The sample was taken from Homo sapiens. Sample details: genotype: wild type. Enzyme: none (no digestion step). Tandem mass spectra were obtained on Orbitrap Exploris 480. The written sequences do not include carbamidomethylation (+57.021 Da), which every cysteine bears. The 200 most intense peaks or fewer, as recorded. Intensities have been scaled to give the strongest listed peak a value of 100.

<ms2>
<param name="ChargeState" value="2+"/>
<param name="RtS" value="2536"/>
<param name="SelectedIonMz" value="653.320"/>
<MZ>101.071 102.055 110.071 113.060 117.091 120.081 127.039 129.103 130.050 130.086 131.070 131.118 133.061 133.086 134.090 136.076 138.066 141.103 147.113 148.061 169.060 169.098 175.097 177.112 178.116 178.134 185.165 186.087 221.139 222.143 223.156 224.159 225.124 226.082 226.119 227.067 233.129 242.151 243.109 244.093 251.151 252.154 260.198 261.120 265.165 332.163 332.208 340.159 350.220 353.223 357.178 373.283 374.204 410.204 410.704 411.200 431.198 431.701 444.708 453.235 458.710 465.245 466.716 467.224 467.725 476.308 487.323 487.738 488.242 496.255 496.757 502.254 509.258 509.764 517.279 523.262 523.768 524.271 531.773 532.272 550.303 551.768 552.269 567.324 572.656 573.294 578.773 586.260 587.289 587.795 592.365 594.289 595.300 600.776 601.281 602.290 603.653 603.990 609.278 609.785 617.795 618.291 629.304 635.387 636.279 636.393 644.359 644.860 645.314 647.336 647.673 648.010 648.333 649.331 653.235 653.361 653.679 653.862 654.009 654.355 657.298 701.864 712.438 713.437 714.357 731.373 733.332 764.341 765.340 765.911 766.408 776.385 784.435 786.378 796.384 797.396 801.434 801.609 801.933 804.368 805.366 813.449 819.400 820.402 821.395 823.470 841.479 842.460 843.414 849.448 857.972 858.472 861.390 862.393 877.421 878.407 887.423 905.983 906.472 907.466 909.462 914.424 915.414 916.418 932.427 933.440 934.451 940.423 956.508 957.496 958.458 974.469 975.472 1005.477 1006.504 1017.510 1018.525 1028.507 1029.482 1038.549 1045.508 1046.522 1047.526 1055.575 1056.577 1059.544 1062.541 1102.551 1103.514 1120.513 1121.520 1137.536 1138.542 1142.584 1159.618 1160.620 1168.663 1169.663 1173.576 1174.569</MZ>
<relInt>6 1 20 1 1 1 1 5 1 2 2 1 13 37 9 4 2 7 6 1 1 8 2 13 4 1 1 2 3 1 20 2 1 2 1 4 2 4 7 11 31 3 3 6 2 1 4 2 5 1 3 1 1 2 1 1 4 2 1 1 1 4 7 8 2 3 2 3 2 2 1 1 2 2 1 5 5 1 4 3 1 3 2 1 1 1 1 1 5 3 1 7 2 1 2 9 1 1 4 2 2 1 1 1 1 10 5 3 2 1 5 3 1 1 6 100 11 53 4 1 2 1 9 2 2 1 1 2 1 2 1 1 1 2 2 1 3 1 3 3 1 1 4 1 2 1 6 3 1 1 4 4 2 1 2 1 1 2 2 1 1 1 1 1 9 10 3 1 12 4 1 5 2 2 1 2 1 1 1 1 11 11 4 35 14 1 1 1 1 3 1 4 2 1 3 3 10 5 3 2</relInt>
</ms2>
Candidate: APYSTHFQLQN, almost certain, 99%
Elemental formula: C59H84N16O18
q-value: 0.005
From protein: Retinoic acid-induced protein 3 (GPRC5A, Q8NFJ5)
Residues: 318-328
Protein's organism: Homo sapiens
Neutral mass: 1304.625 Da
Stretches of unproven order: S4-H6
Annotation: 110.071 imm H, 133.061 y(1), 1045.508 b(9), 244.093 y(2)-NH3, 932.427 b(8), 169.098 b(2), 466.716 b(8)++, 141.103 a(2), 243.109 y(2)-H2O, 101.071 imm Q, 261.120 y(2), 523.262 b(9)++, 523.768 b(9)++ isotope, 587.289 b(10)++, 974.469 y(8), 1137.536 y(9), 136.076 imm Y, 609.278 y(10)-NH3++, 804.368 b(7), 1173.576 b(10), 357.178 y(3)-NH3, 487.738 y(8)++, 1120.513 y(9)-NH3, 587.795 b(10)++ isotope, 1138.542 y(9) isotope, 617.795 y(10)++, 975.472 y(8) isotope, 657.298 b(6), 488.242 y(8)++ isotope, 1017.510 a(9), 374.204 y(3), 586.260 int PYSTH, 733.332 int PYSTHF, 524.271 b(9)++ 2nd isotope, 618.291 y(10)++ isotope, 578.773 b(10)-NH3++, 914.424 b(8)-H2O, 1121.520 y(9)-NH3 isotope, 629.304 a(6), 332.163 b(3), 805.366 b(7) isotope, 120.081 imm F, 517.279 int FQLQ